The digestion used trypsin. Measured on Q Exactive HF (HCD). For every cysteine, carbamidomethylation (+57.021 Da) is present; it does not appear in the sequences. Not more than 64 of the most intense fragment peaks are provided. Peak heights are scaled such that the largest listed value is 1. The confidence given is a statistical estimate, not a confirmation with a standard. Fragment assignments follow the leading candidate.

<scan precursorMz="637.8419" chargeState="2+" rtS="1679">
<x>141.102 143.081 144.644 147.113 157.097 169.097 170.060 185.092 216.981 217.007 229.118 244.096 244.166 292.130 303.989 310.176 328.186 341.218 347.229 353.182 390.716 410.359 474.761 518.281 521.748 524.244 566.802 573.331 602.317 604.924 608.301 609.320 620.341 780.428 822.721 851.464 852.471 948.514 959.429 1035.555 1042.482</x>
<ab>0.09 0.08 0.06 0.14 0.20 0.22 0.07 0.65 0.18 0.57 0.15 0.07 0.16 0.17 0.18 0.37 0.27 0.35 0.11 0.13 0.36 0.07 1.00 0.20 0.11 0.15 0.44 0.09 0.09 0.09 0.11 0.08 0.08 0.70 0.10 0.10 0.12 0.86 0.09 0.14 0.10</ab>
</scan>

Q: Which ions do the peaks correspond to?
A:
y10++: 474.761
y10: 948.514
y8: 780.428
int(PS): 185.092
y12++: 566.802
y8++: 390.716
y3: 341.218
int(AP): 169.097
y11++: 518.281
int(PS-CO): 157.097
y2: 244.166
y11: 1035.555
y1: 147.113
int(APSP): 353.182
y9: 851.464
int(AP-CO): 141.102
y13++: 602.317
b2: 143.081

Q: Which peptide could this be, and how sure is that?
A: AAPSPAPAEAAPPK
Reliability: very strong, 99%

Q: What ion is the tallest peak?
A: m/z 474.761 is due to y10++, that is, the last 10 residues (PAPAEAAPPK), charge 2+.

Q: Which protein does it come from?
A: BAG family molecular chaperone regulator 3 (BAG3, F1MIU2), residues 409 to 422.

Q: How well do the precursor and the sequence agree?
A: The calculated m/z comes out at 637.8406, for an error of +2.0 ppm.